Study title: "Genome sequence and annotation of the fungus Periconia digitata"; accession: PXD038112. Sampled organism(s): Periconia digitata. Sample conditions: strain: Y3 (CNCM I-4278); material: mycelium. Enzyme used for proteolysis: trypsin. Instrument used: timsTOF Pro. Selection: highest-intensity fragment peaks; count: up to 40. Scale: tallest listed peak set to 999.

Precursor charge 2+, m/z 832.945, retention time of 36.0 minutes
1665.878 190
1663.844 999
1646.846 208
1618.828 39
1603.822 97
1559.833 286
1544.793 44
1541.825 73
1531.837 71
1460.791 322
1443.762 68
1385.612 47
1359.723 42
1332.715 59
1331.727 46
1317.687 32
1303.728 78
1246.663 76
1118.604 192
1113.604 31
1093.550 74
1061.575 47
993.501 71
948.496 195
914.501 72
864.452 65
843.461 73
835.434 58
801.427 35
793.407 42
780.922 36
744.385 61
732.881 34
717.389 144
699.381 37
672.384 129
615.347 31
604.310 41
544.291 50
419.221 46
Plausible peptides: {"VTFAQGLFEKPIEVS": "99%"}
Chemical formula: C78H121N17O23; Explained intensity: 49%; Cleavages seen: 12 of 14; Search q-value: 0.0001; From protein: Large ribosomal subunit protein uL3 (PDIGIT_LOCUS4578, A0A9W4XGY6)
Interpreted peaks: 544.291 [y5] | 672.384 [y6] | 801.427 [y7] | 948.496 [y8] | 1061.575 [y9] | 1118.604 [y10] | 1246.663 [y11] | 1317.687 [y12] | 732.881 [y13(2+)] | 419.221 [b4] | 604.310 [b6] | 717.389 [b7] | 864.452 [b8] | 993.501 [b9] | 1331.727 [b12] | 1460.791 [b13] | 1559.833 [b14] | 699.381 [b7-H2O] | 1443.762 [b13-NH3] | 1541.825 [b14-H2O] | 1303.728 [a12] | 1531.837 [a14]